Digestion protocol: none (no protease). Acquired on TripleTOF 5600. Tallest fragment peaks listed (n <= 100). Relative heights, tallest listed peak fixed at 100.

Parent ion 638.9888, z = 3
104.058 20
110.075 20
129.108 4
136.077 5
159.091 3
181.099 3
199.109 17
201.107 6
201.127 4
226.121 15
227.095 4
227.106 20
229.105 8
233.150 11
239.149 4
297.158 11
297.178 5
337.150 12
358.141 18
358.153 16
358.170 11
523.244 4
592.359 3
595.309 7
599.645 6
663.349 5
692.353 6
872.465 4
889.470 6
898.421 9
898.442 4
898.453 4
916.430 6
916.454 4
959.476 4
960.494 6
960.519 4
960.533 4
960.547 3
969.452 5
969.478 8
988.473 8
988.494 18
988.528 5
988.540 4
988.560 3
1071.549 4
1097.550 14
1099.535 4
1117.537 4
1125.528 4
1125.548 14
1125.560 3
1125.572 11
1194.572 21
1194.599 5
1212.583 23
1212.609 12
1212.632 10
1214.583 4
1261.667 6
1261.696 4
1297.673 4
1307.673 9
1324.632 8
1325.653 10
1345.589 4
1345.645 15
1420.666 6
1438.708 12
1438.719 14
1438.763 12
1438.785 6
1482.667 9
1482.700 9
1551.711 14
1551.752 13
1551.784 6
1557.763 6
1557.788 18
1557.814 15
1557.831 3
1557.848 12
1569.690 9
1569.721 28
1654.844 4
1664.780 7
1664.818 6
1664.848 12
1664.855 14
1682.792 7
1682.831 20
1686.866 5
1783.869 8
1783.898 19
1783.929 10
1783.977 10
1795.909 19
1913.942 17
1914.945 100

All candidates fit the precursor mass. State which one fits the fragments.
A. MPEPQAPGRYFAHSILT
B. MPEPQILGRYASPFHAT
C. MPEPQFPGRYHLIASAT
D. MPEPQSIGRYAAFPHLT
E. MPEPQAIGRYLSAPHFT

Final answer: A, MPEPQAPGRYFAHSILT. b and y ions with a match: 13 for A, 7 for B, 7 for C, 9 for D and 8 for E.

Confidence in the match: 0.99
Fragment matches: 233.150 [y2] | 1261.667 [y11] | 1557.814 [y14] | 1686.866 [y15] | 1783.898 [y16] | 595.309 [y16(3+)] | 229.105 [b2] | 358.141 [b3] | 1345.645 [b12] | 1482.700 [b13] | 1569.721 [b14] | 1682.792 [b15] | 1795.909 [b16] | 898.453 [b16(2+)] | 1551.711 [b14-H2O] | 1664.818 [b15-H2O] | 201.107 [a2] | 1914.945 [precursor] | 136.077 [immonium Y]